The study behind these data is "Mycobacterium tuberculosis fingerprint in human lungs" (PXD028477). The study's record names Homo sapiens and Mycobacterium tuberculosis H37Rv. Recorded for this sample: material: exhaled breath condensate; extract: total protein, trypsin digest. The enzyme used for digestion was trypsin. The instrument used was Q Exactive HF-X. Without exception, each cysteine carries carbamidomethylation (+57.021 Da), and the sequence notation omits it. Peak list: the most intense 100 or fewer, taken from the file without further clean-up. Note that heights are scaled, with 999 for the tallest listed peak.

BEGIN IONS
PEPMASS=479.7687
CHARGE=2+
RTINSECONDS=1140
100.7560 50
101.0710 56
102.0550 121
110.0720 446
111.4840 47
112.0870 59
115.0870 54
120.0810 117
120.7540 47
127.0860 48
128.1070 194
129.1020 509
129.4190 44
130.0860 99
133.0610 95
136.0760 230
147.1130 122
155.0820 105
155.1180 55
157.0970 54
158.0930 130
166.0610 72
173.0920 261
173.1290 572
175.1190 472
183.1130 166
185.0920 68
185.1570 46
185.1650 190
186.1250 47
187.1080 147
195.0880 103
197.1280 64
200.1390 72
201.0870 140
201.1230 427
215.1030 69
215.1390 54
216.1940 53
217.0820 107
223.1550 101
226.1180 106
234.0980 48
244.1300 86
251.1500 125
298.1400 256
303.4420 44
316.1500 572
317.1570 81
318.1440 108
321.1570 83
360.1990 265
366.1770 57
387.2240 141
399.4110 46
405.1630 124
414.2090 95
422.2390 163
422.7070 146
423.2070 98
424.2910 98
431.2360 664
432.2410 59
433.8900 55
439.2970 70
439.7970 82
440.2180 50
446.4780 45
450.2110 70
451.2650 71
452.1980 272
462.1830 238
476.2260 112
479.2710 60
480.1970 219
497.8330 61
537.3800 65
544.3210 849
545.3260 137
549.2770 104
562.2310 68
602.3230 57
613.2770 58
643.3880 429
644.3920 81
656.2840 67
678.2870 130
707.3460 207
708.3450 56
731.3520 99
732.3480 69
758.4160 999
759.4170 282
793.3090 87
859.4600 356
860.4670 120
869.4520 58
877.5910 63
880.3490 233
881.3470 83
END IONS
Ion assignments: 101.0710 -> imm Q, 112.0870 -> imm R-NH3, 158.0930 -> y1-NH3, 173.1290 -> a2, 175.1190 -> y1, 183.1130 -> b2-H2O, 187.1080 -> internal-DV-CO, 201.1230 -> b2, 215.1030 -> internal-DV, 217.0820 -> internal-TD, 298.1400 -> b3-H2O, 316.1500 -> b3, 360.1990 -> y3, 414.2090 -> y4-NH3, 431.2360 -> y4, 432.2410 -> y4 isotope, 544.3210 -> y5, 545.3260 -> y5 isotope, 643.3880 -> y6, 644.3920 -> y6 isotope, 758.4160 -> y7, 759.4170 -> y7 isotope, 859.4600 -> y8, 860.4670 -> y8 isotope
Proposed peptide: VTDVIAGQR
Confidence in the match: 99%
Also possible: none found
Modified residues: none; Elemental formula: C40H71N13O14; Theoretical neutral mass: 957.5243 Da; Mass error: -1.6 ppm; Explained intensity: 47%; Taxon: Mycobacterium tuberculosis; Neutral mass: 957.523 Da; Residues whose order the peaks leave open: G7-Q8
Likely co-fragmented peptide: AEIDKSDSDWDR/3 at m/z 479.55, with 201.0870 -> b2, 476.2260 -> y3, 678.2870 -> y5, 793.3090 -> y6, 880.3490 -> y7